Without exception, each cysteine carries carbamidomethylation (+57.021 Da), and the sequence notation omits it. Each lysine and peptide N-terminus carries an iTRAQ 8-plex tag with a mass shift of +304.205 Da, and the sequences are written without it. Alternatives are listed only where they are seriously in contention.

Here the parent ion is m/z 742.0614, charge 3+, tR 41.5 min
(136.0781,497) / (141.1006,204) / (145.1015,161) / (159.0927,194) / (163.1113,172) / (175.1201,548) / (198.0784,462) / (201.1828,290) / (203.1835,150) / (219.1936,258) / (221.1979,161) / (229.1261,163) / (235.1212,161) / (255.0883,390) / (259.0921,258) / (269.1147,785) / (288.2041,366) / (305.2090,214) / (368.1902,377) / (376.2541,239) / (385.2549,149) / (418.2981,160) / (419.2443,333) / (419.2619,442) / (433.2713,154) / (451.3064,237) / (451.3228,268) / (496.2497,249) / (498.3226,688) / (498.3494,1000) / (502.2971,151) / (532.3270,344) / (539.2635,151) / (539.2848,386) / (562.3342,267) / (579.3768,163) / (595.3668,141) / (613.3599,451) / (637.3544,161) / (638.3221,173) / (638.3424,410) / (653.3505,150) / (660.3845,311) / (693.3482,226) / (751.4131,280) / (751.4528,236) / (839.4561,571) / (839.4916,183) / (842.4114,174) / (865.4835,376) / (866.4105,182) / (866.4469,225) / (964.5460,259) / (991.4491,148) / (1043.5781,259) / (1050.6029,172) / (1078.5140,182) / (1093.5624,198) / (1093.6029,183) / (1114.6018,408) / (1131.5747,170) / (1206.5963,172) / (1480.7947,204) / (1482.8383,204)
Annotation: y1 +R at 175.1201; y2 +L at 288.2041; y4 +PL at 498.3494; y5 +D at 613.3599; b2 +SM[+15.9949] at 539.2848; b3 +V at 638.3424; b5 +IN at 865.4835; b6 +V at 964.5460; b7 +E at 1093.6029; y5-H2O at 595.3668; y7-NH3++ at 419.2443; y9-NH3 at 1114.6018; imm(Y) at 136.0781
Assignment: SM[+15.9949]VINVEYNQLDPLLR, firm, 99%
Elemental formula: C91[13C]7H162N25[15N]O30S
Monoisotopic mass: 2223.1876 Da
Share of listed intensity explained: 30%
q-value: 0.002
Order not shown by the fragments: S1-M2, I4-N5, Y8-L11, P13-L14

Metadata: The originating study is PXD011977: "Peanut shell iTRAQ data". Organism(s): Arachis hypogaea. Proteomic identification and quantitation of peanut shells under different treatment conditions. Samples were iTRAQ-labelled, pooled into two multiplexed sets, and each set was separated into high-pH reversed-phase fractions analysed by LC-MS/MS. Sample details: run type: fraction series; material: shell; extract: high-pH reversed-phase peptide fraction; itraq channels: mixed treatment conditions. The sample was digested using trypsin. Acquisition was done on TripleTOF 5600.